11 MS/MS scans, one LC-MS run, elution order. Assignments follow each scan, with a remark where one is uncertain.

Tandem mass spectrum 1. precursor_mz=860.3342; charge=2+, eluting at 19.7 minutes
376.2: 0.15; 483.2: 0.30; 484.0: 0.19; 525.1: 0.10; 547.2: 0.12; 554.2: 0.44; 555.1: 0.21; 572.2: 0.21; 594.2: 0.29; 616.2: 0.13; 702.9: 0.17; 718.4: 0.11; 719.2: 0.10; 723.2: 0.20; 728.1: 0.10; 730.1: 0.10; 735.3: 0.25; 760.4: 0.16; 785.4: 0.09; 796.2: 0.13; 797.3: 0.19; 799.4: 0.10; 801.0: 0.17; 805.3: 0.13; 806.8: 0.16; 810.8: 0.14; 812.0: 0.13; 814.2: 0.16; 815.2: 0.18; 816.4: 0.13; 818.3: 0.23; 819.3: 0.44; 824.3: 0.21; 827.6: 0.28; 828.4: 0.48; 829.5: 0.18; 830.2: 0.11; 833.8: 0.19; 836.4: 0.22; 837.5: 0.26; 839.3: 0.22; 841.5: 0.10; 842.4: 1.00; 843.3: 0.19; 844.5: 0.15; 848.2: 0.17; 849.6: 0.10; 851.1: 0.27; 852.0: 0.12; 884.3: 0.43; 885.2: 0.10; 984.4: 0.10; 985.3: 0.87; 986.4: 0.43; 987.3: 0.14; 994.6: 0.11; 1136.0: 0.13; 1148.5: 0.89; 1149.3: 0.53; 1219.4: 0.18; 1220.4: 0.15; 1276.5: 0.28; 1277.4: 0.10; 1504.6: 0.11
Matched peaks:
ion	m/z
b5-H2O	483.2
b6-H2O	554.2
b6-H2O 13C	555.1
b6	572.2
y12++	702.9
b7-NH3	718.4
b7	735.3
y13++	760.4
b8-H2O	818.3
b8-NH3	819.3
b8	836.4
y7	884.3
y7 13C	885.2
y8	985.3
y8 13C	986.4
y9	1148.5
y9 13C	1149.3
y10	1219.4
y10 13C	1220.4
y11	1276.5
y11 13C	1277.4
Candidate sequences:
1. EADQGAYTC(+57.02)EAM(+15.99)N(+0.98)SR (very weak, 30%)

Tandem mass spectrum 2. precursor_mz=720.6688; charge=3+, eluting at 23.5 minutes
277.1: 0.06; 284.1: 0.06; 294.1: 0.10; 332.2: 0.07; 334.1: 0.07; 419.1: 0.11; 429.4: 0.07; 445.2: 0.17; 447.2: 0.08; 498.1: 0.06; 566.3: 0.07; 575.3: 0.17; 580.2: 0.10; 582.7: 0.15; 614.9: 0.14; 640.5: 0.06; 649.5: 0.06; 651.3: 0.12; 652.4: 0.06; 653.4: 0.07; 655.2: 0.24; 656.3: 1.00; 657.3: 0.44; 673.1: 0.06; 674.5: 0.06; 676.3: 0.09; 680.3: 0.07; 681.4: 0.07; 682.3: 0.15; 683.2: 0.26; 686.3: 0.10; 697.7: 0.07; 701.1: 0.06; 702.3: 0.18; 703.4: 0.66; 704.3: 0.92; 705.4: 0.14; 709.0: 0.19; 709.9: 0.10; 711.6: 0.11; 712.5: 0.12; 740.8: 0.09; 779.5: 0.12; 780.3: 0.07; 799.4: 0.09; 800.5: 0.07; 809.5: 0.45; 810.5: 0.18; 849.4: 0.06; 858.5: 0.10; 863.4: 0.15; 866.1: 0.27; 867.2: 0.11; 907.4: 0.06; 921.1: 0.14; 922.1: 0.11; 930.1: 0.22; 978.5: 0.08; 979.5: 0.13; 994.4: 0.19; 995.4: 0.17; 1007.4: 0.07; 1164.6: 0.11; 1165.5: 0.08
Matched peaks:
ion	m/z
b3-H2O	284.1
y3	332.2
y4	445.2
y10++ or b11-H2O++	582.7
b12-H2O++	640.5
b12++	649.5
y17+++	653.4
y12-H2O++	674.5
b6	680.3
y12++	683.2
y6-NH3	686.3
y6	703.4
y13++	740.8
y14++	809.5
b15-H2O++	849.4
b15++	858.5
y7	863.4
y15++	866.1
y16-H2O++	921.1
y16++	930.1
y8	978.5
y17++ or b9-H2O	979.5
b18++	1007.4
b11-H2O	1164.6
b11-H2O 13C	1165.5
Candidate sequences:
1. DSVQIHDTTGKDC(+57.02)Q(+0.98)EIANK (moderate, 65%)
2. DSVQIHDTTGKDC(+57.02)QEIAN(+0.98)K (very weak, 20%)
The fragments leave the site open.
Organism: Mus musculus

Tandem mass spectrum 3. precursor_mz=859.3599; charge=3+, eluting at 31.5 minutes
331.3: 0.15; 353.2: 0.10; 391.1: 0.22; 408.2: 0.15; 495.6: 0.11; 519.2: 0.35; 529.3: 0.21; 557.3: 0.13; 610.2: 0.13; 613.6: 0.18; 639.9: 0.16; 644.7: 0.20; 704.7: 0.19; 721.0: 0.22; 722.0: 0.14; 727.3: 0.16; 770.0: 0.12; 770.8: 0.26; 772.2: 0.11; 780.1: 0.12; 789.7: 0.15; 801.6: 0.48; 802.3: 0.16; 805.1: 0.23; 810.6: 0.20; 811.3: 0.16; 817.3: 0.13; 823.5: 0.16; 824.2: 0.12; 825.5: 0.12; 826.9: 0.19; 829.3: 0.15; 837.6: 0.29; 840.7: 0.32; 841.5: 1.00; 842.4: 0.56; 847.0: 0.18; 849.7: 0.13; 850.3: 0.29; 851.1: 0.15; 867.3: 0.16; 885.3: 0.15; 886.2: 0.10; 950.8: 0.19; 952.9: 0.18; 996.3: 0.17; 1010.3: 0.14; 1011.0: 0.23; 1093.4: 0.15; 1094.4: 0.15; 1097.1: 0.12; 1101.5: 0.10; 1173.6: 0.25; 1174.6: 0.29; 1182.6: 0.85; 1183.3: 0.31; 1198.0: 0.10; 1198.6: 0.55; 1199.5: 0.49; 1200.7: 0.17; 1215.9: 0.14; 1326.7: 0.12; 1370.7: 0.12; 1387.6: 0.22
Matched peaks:
ion	m/z
b5	557.3
b15++	847.0
y8-NH3	867.3
y17++	952.9
y18++	1010.3
y10-H2O	1093.4
y21++	1182.6
b22++	1215.9
Candidate sequences:
1. VIENTDGSEEEM(+15.99)DARDSDFN(+0.98)GTK (very weak, 35%)

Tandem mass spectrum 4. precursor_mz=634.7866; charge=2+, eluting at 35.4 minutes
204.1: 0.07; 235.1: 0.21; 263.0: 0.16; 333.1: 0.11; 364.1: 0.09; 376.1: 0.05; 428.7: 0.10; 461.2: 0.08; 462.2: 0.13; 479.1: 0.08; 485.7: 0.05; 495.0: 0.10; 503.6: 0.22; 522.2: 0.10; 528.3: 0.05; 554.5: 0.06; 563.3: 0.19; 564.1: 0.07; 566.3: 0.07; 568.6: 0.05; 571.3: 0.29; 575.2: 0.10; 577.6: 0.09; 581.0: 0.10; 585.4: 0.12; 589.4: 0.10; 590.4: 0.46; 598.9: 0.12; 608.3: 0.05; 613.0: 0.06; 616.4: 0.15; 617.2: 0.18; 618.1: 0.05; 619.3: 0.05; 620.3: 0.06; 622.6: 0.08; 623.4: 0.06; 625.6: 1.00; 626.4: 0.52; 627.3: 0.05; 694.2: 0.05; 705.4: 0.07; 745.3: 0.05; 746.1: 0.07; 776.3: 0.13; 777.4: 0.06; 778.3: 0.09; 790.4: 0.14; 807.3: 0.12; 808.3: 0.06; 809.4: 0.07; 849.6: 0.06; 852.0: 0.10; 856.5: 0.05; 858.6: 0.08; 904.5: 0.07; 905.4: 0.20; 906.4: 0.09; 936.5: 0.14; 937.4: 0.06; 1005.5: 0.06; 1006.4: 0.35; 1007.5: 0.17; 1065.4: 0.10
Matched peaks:
ion	m/z
y2	204.1
a2	235.1
b2	263.0
y3	333.1
b3	364.1
b4-H2O	461.2
y4	462.2
b4	479.1
y9++	503.6
b5	566.3
y5	575.2
prec-H2O++	625.6
b6	694.2
y7	790.4
b7	807.3
b7 13C	808.3
y8	905.4
y8 13C	906.4
b8	936.5
b8 13C	937.4
y9	1006.4
y9 13C	1007.5
b9	1065.4
Candidate sequences:
1. DFTDSQLQ(+0.98)EGK (very strong, 98%)
PTMs: deamidation on Q8
Calculated mass: 1267.5568 Da
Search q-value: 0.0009
Organism: Mus musculus
Residues whose order the peaks leave open: D1-F2, G10-K11

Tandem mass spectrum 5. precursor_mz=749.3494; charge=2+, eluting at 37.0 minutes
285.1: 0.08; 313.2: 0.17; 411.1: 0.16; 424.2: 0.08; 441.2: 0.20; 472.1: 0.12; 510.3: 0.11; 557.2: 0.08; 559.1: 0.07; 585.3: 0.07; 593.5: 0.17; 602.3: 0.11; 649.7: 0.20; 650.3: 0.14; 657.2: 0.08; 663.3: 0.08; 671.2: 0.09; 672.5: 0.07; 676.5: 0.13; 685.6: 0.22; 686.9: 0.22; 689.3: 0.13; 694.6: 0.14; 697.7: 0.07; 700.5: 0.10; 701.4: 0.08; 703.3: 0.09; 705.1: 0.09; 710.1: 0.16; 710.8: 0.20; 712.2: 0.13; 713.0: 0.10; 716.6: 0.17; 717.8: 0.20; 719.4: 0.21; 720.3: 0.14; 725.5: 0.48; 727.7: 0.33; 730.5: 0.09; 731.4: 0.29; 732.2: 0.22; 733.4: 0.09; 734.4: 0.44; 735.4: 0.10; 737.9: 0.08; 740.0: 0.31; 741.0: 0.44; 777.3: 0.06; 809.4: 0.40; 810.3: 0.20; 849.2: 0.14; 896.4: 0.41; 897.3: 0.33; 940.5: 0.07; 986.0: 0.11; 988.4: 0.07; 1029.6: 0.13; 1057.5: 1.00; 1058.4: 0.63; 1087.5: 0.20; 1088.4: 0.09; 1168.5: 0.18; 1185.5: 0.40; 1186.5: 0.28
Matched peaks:
ion	m/z
a4	285.1
b4	313.2
y3	411.1
b5-H2O	424.2
y4	510.3
b6-NH3	585.3
y10++	593.5
b6	602.3
b7-H2O	671.2
y12++	685.6
b7	689.3
prec-H2O++	740.0
y7	809.4
y7 13C	810.3
y8	896.4
b10	988.4
b11	1087.5
b11 13C	1088.4
y10-NH3	1168.5
y10	1185.5
y10 13C	1186.5
Candidate sequences:
1. AGALQ(+0.98)C(+57.02)SPSDVYTK (moderate, 75%)

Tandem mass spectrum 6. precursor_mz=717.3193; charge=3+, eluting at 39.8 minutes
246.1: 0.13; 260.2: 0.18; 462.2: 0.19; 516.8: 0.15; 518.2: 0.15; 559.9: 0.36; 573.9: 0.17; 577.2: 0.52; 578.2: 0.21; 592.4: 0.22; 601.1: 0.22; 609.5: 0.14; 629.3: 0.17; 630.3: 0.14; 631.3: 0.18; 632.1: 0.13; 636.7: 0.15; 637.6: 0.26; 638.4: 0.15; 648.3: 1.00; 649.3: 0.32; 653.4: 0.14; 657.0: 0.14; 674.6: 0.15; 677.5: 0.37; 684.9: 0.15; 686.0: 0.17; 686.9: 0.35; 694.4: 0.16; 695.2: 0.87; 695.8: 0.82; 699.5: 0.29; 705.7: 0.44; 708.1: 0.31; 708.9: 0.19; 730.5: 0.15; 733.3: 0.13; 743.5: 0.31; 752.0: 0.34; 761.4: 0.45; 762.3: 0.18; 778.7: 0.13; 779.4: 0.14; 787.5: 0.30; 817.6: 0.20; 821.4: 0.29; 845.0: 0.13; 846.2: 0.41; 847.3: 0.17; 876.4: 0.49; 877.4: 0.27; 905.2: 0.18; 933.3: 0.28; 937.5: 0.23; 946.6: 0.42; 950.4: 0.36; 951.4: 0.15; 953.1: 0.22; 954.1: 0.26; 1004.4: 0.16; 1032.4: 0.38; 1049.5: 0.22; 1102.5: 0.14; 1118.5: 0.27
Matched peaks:
ion	m/z
y2	246.1
y4	462.2
b9++	516.8
y10++	559.9
b10++	573.9
y5	577.2
y5 13C	578.2
b5-NH3	601.1
y11++	609.5
b11++	637.6
y6	648.3
y6 13C	649.3
b12++	695.2
b6	733.3
b13++	752.0
y7	761.4
y7 13C	762.3
b14++	787.5
b15++	845.0
y8	876.4
y8 13C	877.4
b8	933.3
b17++	953.1
y9	1004.4
b9	1032.4
y10	1118.5
Candidate sequences:
1. GDRC(+57.02)Q(+0.98)DLSVNQDLADTDAR (moderate, 80%)
2. GDR(+0.98)C(+57.02)QDLSVNQDLADTDAR (very weak, 10%)
The fragments leave the site open.
Organism: Mus musculus

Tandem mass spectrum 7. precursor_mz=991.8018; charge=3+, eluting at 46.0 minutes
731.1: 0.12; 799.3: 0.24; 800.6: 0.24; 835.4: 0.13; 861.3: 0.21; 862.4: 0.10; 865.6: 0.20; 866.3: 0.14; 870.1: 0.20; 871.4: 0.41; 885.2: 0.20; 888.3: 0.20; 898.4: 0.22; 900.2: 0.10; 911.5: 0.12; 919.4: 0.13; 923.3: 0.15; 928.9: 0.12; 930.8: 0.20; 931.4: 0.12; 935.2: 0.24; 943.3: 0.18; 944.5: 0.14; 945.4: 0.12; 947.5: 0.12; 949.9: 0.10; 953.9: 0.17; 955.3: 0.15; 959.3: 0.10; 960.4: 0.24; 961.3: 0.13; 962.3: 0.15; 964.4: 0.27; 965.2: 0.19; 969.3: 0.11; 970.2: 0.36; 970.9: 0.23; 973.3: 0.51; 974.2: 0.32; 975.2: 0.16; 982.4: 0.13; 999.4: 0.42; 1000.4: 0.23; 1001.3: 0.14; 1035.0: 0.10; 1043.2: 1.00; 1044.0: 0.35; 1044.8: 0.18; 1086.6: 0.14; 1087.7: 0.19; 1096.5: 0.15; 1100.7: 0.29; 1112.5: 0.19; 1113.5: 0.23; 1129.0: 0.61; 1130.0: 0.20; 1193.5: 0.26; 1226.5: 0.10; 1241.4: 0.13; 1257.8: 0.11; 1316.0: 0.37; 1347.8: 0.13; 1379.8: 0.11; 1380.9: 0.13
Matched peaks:
ion	m/z
y7	799.3
b8	888.3
y8	898.4
b16++ or y16++	931.4
y9	999.4
y9 13C	1000.4
y18++	1043.2
y19++	1100.7
y10	1112.5
b10	1113.5
y20++	1129.0
y21++	1193.5
b11	1226.5
y23++	1316.0
Candidate sequences:
1. LTEDEEGNPQLQQHQ(+0.98)LITVTM(+15.99)SSDSR (very weak, 35%)
2. LTEDEEGNPQLQQ(+0.98)HQLITVTM(+15.99)SSDSR (very weak, 30%)
3. LTEDEEGNPQLQ(+0.98)QHQLITVTM(+15.99)SSDSR (very weak, 25%)
4. LTEDEEGNPQLQQHQLITVTM(+15.99)SSDSR isolated at M+1 (very weak, 5%)
Organism: Mus musculus

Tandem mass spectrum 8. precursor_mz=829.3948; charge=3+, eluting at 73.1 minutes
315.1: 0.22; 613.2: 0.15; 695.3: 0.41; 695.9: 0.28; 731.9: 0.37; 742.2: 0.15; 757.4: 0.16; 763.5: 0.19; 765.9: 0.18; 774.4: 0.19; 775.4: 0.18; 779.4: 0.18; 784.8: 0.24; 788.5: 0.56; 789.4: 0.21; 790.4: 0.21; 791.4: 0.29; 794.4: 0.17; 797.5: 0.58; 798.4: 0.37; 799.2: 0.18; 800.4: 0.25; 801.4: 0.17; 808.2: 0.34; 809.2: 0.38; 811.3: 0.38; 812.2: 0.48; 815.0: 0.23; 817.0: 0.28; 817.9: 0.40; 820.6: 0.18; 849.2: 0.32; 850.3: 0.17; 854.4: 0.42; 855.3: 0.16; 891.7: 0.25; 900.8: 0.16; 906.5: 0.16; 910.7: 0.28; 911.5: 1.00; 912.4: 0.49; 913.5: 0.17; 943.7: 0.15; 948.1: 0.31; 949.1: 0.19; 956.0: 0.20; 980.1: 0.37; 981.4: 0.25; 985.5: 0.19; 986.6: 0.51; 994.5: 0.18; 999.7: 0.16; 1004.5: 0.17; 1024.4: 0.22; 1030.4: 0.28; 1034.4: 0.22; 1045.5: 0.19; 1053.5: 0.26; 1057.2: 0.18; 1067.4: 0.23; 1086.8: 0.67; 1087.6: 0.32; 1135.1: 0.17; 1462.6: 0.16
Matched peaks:
ion	m/z
y3	315.1
y6	613.2
b13++	731.9
y8-H2O or b14-H2O++	779.4
b14++	788.5
b8	790.4
y15-H2O++	791.4
y8	797.5
y8 13C	798.4
y15++	800.4
b15++	817.0
y16++	849.2
y9	854.4
y9 13C	855.3
y10	911.5
y10 13C	912.4
y18++	948.1
y11	1024.4
b20++	1030.4
b10	1034.4
b21++	1086.8
b22++	1135.1
b13	1462.6
Candidate sequences:
1. C(+57.02)SATGN(+0.98)PTPM(+15.99)LEWIGGPSGQLPAK (moderate, 75%)

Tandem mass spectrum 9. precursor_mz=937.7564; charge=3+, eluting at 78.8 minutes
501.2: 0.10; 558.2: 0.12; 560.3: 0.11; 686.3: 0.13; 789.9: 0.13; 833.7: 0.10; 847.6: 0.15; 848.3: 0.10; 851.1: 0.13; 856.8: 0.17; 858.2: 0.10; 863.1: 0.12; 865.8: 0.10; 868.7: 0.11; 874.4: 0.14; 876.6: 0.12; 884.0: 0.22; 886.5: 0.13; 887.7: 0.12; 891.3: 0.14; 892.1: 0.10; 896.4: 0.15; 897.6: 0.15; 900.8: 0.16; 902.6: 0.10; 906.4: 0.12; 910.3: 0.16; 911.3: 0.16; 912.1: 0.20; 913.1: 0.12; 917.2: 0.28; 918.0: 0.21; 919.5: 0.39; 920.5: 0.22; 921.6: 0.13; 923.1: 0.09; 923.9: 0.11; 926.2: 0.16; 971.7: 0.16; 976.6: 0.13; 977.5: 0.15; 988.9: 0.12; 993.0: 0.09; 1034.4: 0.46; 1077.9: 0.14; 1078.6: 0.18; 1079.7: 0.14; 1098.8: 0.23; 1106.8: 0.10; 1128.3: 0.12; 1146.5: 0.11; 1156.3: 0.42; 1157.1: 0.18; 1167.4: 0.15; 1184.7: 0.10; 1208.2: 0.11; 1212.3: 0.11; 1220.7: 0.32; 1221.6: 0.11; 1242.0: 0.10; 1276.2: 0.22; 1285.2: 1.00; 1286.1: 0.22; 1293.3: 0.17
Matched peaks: no assignments
Candidate sequences: unidentified

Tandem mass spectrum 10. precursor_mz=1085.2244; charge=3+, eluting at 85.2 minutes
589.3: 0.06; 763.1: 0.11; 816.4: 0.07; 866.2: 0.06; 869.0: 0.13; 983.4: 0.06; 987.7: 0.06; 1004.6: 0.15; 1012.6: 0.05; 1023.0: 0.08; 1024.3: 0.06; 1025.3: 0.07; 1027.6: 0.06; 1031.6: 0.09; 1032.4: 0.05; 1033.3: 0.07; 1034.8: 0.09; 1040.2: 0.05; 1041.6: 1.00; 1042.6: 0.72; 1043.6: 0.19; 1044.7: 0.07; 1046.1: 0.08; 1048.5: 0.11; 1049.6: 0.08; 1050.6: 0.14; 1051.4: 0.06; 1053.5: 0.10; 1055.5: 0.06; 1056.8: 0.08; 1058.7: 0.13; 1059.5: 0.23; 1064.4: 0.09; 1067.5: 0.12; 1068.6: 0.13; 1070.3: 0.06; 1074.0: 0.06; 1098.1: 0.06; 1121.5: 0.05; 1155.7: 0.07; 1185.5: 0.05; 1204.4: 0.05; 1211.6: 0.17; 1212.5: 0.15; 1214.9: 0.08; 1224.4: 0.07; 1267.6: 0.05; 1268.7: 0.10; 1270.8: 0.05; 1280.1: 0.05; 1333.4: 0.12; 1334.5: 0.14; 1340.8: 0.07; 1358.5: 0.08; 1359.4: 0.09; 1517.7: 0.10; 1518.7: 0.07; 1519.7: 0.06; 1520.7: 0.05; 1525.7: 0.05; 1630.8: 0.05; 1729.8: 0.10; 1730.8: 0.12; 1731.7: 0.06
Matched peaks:
ion	m/z
y5	589.3
y14++	763.1
y7	816.4
y16++	869.0
y19++	1033.3
y9	1041.6
y9 13C	1042.6
b19++	1050.6
b20-H2O++	1098.1
b21++	1155.7
y11	1211.6
y11 13C	1212.5
b23-H2O++	1267.6
b24++	1333.4
y24++	1334.5
b13	1517.7
b14	1630.8
b15	1729.8
b15 13C	1730.8
Candidate sequences:
1. N(+0.98)LTQQLQTTC(+57.02)QTVLVNAQGLPQNIQDQAK (weak, 50%)
2. NLTQQ(+0.98)LQTTC(+57.02)QTVLVNAQGLPQNIQDQAK (very weak, 15%)
3. NLTQ(+0.98)QLQTTC(+57.02)QTVLVNAQGLPQNIQDQAK (very weak, 15%)
4. NLTQQLQ(+0.98)TTC(+57.02)QTVLVNAQGLPQNIQDQAK (very weak, 5%)
The fragments leave the site open.
Organism: Mus musculus

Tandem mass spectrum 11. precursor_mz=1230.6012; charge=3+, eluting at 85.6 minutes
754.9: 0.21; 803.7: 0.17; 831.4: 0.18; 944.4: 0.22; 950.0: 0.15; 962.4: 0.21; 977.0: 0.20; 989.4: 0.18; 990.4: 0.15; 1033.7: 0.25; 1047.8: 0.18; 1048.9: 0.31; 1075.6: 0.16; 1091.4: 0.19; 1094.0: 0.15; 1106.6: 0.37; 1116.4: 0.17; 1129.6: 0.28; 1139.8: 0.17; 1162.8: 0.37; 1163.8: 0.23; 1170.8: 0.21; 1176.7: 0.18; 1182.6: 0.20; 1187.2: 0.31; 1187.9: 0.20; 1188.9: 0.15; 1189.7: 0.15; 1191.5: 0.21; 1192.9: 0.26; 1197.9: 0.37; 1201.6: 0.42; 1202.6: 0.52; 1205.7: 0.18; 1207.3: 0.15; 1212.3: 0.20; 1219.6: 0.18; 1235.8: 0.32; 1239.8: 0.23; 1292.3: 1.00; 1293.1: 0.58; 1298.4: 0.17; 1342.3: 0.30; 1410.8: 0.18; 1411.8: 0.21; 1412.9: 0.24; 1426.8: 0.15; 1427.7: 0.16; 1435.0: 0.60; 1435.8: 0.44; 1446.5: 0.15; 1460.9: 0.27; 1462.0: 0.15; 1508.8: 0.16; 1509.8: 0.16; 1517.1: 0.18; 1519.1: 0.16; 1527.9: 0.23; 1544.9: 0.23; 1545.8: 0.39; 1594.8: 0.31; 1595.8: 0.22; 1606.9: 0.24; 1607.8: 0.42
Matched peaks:
ion	m/z
y13++	754.9
y7	831.4
y8	944.4
b9-H2O	989.4
b20++	1091.4
b10 or y29+++	1106.6
y21++	1187.2
b22++ or a11	1191.5
y32+++	1192.9
b11-H2O	1201.6
b11	1219.6
y22++	1235.8
y23++	1292.3
y25++	1435.0
y13	1508.8
y13 13C	1509.8
y27++	1544.9
y14	1607.8
Candidate sequences:
1. LDGSEVGYWVLPPSQDQPLVEANHLLHESDTDK isolated at M+1 (strong, 90%)
PTMs: none
Calculated mass: 3687.7693 Da
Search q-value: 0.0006
Organism: Mus musculus
Residues whose order the peaks leave open: D2-V6, G7-Y8, W9-V10, P13-L19, E21-L25, H27-K33

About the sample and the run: The sample under study is from Mus musculus. Aortic arches bead-homogenized, digested with the iST kit (30 µg protein); label-free nanoLC-MS/MS on C18 (90 min gradient) with an Orbitrap Fusion Lumos, top-speed CID and ion-trap MS/MS. Conditions of this sample: material: aortic arch; genotype: Ldlr knockout; medium: high-fat diet; time: 15 weeks of treatment; treatment: control antisense oligonucleotide (ASO-CT). The peptides come from proteins digested with trypsin. Note that the data were acquired on Orbitrap Fusion Lumos with CID fragmentation. Fragments were measured at unit resolution, so match them within 0.5 m/z.